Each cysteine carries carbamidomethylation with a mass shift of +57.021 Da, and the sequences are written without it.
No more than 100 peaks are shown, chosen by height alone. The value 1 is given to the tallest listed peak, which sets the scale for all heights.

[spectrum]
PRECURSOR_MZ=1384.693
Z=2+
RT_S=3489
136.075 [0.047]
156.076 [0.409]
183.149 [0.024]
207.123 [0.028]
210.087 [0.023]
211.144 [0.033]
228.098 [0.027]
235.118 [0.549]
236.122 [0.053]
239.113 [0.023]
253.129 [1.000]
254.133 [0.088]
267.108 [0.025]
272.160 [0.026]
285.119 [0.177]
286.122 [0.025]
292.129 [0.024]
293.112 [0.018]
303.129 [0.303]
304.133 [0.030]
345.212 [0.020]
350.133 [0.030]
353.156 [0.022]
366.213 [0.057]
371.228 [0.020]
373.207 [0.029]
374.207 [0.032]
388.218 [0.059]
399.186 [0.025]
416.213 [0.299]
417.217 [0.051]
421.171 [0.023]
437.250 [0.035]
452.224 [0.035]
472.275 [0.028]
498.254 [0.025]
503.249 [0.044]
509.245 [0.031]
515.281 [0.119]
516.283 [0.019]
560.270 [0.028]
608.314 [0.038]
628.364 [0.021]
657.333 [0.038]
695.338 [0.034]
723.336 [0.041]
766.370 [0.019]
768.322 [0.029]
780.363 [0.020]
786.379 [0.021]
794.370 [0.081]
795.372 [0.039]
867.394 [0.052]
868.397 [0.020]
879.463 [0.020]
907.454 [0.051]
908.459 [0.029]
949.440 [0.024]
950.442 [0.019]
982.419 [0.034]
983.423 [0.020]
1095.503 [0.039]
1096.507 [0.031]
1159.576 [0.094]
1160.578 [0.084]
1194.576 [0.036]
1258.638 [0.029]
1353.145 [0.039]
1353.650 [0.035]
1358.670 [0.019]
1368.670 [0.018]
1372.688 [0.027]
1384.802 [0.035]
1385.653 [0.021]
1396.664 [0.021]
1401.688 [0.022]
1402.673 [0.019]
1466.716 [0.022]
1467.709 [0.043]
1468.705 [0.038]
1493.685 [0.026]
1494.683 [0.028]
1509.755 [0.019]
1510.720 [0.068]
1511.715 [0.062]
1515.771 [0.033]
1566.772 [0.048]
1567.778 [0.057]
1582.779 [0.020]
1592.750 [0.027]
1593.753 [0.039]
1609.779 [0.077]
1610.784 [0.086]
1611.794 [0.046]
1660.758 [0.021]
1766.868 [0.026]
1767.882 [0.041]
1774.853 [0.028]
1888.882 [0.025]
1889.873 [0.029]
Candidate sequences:
* (+43.01)-TTGIVLDSGDGVTHNVPIYEGYALPH, 90%
PTMs: carbamylation on the N-terminus | Bonds covered: 17 of 25 | Measured neutral mass: 2767.371 Da | Order not shown by the fragments: T1-G3, D7-D10, G11-V12, P17-I18, G21-Y22
Fragment annotation:
- imm. Y, 136.075
- y1, 156.076
- internal PI-CO, 183.149
- internal PI, 211.144
- b2-H2O, 228.098
- y2-H2O, 235.118
- y2-H2O M+1, 236.122
- internal TH, 239.113
- y2, 253.129
- y2 M+1, 254.133
- internal TGI, 272.160
- b3-H2O, 285.119
- b3-H2O M+1, 286.122
- internal GYA, 292.129
- internal YE, 293.112
- b3, 303.129
- b3 M+1, 304.133
- internal YEG, 350.133
- internal THN, 353.156
- y3, 366.213
- internal TGIV, 371.228
- internal PIY, 374.207
- a4, 388.218
- b4, 416.213
- b4 M+1, 417.217
- internal EGYA, 421.171
- y4, 437.250
- internal VTHN, 452.224
- internal PIYE, 503.249
- b5, 515.281
- b5 M+1, 516.283
- internal PIYEG, 560.270
- b6, 628.364
- y6, 657.333
- internal PIYEGY, 723.336
- y7, 786.379
- y8, 949.440
- y8 M+1, 950.442
- y10, 1159.576
- y10 M+1, 1160.578
- y11, 1258.638
- a14, 1368.670
- y12, 1372.688
- b14, 1396.664
- b15-NH3, 1493.685
- b15-NH3 M+1, 1494.683
- y13, 1509.755
- b15, 1510.720
- b15 M+1, 1511.715
- b16-NH3, 1592.750
- y14-NH3, 1593.753
- b16, 1609.779
- y14, 1610.784
- y14 M+1, 1611.794
- y16, 1766.868
- y16 M+1, 1767.882

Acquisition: The biological source of the sample is Homo sapiens. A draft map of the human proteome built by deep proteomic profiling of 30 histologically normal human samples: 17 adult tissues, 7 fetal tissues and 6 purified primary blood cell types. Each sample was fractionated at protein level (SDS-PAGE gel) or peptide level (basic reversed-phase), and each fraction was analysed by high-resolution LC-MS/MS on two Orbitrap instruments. Recorded for this sample: clinical group: histologically normal; time: fetal; material: heart; extract: basic reversed-phase peptide fractionation; method: basic reversed-phase fractionation, LTQ Orbitrap Elite; fraction: 04. Ion dissociation was performed by HCD.